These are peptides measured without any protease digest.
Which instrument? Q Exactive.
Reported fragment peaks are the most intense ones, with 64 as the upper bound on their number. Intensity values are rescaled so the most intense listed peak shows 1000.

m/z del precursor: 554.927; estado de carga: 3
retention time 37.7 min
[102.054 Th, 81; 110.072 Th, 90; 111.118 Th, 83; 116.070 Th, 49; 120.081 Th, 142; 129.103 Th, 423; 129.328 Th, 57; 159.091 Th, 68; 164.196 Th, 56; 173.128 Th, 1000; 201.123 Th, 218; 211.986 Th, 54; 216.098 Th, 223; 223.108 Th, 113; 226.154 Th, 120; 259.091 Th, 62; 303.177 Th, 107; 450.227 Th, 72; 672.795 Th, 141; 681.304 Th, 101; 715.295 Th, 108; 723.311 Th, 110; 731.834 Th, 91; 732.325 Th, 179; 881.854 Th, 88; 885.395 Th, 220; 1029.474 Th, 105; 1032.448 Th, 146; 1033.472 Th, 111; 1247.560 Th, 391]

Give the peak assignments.
a2+ 173.128
y11+ 1247.560
TN internal 216.098
y8+ 885.395
b2+ 201.123
imm F 120.081
y12-NH3++ 672.795
y13-NH3++ 723.311
y6+ 715.295
y3+ 303.177
y12++ 681.304
y13++ 731.834
imm H 110.072

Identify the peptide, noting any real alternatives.
SITNTNFGIC(+57.02)HDAGR
How sure: 0.99

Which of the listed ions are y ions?
y3, y6, y8, y11, y12 and y13.

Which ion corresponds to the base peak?
The signal at m/z 173.128 corresponds to a2+, namely the first 2 residues (SI), charge 1+, minus CO.

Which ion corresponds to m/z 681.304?
Peak m/z 681.304 -> y12++: the last 12 residues (NTNFGICHDAGR), charge 2+.